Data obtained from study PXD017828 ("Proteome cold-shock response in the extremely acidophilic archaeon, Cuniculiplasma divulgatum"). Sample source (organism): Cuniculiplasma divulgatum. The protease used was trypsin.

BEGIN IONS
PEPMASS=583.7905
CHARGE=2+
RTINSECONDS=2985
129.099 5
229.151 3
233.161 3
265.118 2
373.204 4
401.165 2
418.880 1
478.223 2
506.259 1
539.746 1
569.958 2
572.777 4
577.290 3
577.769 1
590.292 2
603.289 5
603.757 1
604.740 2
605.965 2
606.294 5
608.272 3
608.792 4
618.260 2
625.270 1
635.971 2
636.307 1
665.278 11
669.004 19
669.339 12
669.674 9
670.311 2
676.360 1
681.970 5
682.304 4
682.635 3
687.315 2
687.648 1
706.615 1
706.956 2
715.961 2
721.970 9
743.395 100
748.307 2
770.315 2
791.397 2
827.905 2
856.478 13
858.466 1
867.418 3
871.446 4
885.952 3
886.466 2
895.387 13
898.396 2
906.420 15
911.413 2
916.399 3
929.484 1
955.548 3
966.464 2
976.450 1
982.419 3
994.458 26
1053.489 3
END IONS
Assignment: LFDDVVSSER
Match probability: 90%
Alternative assignments: n/a
Modified residues: none; Formula: C50H79N13O19; Error: +4.2 ppm; Organism: Cuniculiplasma divulgatum
Marked peaks: 478.223 y4, 577.290 y5 +V, 676.360 y6 +V, 791.397 y7 +D, 906.420 y8 +D, 1053.489 y9 +F, 590.292 b5, 233.161 a2